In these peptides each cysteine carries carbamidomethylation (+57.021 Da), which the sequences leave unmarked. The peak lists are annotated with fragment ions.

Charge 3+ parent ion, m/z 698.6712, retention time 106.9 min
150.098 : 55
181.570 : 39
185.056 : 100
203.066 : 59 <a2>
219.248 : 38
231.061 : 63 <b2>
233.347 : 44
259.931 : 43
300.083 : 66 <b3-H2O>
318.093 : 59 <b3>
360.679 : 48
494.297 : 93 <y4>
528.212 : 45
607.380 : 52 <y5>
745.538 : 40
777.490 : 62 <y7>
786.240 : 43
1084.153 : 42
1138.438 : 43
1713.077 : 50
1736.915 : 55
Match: DDSAVTSHDSSTNGLISFLK [90%]
PTMs: none
Calculated mass: 2092.9913 Da
Mass error: +0.2 ppm
Explained intensity: 40%
Bond coverage: 5 of 19
Neutral mass: 2092.992 Da

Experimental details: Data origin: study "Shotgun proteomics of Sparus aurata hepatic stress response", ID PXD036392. The biological source of the sample is Sparus aurata. Experimental condition: material: liver; trial: overcrowding; time: 54 days. Proteins were cut into peptides with trypsin. These spectra were measured on Q Exactive.